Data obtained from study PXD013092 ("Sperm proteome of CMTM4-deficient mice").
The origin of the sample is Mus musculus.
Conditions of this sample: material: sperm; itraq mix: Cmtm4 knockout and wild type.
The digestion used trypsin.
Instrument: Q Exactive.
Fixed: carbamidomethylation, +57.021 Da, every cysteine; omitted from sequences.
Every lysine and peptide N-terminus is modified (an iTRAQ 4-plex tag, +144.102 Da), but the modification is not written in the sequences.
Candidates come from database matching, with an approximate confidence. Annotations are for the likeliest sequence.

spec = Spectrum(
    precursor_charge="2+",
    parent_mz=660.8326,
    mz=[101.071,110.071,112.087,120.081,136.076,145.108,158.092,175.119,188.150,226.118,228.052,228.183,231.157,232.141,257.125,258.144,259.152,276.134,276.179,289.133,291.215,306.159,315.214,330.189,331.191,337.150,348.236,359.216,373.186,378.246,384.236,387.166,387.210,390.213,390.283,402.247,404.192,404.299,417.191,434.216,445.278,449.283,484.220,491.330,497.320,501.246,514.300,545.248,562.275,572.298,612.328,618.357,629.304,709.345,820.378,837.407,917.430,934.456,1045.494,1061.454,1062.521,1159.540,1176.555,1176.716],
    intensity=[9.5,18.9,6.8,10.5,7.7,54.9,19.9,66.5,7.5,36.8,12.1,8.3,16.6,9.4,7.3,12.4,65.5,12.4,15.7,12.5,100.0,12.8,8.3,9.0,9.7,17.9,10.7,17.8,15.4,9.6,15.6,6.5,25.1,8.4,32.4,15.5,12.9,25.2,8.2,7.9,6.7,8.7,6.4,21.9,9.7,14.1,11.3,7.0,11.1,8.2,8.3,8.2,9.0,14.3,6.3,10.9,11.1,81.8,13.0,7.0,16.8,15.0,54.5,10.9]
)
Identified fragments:
m/z 175.119: y1
m/z 306.159: y2
m/z 434.216: y3
m/z 562.275: y4
m/z 709.345: y5
m/z 837.407: y6
m/z 934.456: y7
m/z 1062.521: y8
m/z 259.152: b1
m/z 387.210: b2
m/z 612.328: b4
m/z 158.092: y1-NH3
m/z 289.133: y2-NH3
m/z 417.191: y3-NH3
m/z 545.248: y4-NH3
m/z 820.378: y6-NH3
m/z 917.430: y7-NH3
m/z 1045.494: y8-NH3
m/z 231.157: a1
m/z 359.216: a2
m/z 373.186: internal PQF
m/z 404.192: internal QFQ
m/z 501.246: internal QPQF
m/z 629.304: internal PQFQQ
m/z 101.071: imm Q
m/z 112.087: imm R-NH3
m/z 120.081: imm F
m/z 145.108: intact tag
Sequence: NQPQFQQMR, 99%
Molecular formula: C53[13C]3H89N18[15N]O16S | Theoretical neutral mass: 1319.6526 Da | Precursor error: -1.5 ppm | Matched intensity: 49% | Cleavages seen: 8 of 8 | Protein's organism: Mus musculus | Observed mass: 1319.651 Da